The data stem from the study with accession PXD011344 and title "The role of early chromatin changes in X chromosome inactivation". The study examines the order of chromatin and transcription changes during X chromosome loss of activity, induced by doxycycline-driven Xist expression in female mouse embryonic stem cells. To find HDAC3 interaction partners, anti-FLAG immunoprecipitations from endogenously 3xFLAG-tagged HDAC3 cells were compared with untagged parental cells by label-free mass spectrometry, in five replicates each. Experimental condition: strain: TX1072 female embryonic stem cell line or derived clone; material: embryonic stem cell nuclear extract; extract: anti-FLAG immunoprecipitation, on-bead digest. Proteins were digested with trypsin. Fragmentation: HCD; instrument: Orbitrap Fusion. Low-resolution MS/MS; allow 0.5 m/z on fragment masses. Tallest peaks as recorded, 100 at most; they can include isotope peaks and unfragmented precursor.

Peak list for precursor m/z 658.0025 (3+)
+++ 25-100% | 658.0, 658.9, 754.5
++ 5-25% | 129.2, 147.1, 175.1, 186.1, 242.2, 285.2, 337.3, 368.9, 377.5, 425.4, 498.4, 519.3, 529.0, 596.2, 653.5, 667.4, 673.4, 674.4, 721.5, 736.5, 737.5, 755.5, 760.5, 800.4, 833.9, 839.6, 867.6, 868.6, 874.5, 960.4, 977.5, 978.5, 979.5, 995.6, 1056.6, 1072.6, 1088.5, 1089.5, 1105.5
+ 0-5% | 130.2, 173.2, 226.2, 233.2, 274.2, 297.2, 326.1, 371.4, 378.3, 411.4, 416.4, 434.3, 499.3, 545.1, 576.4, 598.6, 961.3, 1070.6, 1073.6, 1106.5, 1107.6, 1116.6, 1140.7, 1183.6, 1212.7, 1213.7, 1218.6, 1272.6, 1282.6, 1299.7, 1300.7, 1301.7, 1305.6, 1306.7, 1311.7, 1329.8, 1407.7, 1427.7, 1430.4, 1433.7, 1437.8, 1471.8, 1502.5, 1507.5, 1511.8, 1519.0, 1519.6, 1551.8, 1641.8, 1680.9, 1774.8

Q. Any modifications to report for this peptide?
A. No, nothing to report.

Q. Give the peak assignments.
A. 129.2 -> y1-18, 147.1 -> y1, 285.2 -> b2, 337.3 -> y6^2+, 434.3 -> b8^2+, 498.4 -> b9^2+, 576.4 -> y5, 653.5 -> y12^2+, 667.4 -> b6, 673.4 -> y6, 674.4 -> y6 isotope, 736.5 -> b7-18, 754.5 -> b7, 755.5 -> b7 isotope, 760.5 -> y7, 839.6 -> a8, 867.6 -> b8, 868.6 -> b8 isotope, 874.5 -> y8, 960.4 -> y9-17, 961.3 -> y9-17 isotope, 977.5 -> y9, 978.5 -> y9 isotope, 995.6 -> b9, 1105.5 -> y10, 1106.5 -> y10 isotope, 1212.7 -> b11, 1218.6 -> y11, 1282.6 -> b12-17, 1299.7 -> b12, 1300.7 -> b12 isotope, 1305.6 -> y12, 1306.7 -> y12 isotope

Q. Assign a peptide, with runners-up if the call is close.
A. QRPLTASLQCNSPAQTEK
Reliability: near certain, 98%

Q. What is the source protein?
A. CGG triplet repeat-binding protein 1 (Cggbp1, Q8BHG9), residues 83 to 100.